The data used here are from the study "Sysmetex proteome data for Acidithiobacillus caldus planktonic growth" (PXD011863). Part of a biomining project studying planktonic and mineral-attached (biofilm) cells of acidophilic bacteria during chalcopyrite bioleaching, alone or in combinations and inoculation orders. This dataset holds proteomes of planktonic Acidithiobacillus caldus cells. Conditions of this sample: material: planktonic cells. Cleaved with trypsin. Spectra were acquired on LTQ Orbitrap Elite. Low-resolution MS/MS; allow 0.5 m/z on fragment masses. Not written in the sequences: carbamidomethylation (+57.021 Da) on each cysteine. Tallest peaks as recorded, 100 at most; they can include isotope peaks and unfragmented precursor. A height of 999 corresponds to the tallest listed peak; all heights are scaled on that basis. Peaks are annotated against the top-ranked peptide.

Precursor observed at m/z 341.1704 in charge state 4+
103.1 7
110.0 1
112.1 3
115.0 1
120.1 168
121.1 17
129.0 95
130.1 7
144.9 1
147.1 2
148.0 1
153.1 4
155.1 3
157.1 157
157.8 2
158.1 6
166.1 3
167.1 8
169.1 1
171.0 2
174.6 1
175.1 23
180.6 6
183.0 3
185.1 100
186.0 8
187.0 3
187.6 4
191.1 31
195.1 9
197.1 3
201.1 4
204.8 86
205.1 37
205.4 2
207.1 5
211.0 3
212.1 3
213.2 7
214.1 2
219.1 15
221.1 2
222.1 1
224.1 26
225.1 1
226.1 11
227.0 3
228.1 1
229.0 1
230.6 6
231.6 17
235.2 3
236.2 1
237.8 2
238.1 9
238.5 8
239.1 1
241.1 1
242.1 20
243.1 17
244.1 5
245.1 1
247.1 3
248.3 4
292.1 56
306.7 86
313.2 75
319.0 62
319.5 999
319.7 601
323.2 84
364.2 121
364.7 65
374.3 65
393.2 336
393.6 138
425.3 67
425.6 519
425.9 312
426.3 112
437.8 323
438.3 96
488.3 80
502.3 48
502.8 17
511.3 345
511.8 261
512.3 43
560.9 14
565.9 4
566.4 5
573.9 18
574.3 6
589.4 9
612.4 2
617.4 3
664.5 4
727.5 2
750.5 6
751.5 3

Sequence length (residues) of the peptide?
The peptide is 12 residues long.

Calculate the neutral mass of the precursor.
It comes to 1360.652 Da, via (m/z − 1.00728) × 4.

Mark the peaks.
306.7 [y5^2] | 364.2 [y6^2] | 437.8 [y7^2] | 511.3 [y8^2] | 374.3 [y9^3] | 393.2 [y10^3] | 425.6 [y11^3] | 185.1 [b2] | 242.1 [b3] | 488.3 [b5] | 129.0 [y1-H2O] | 224.1 [b3-H2O] | 323.2 [b4-H2O] | 157.1 [a2] | 313.2 [a4] | 120.1 [imm. F]

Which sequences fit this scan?
SPGVFFDHDRGK, probability 99%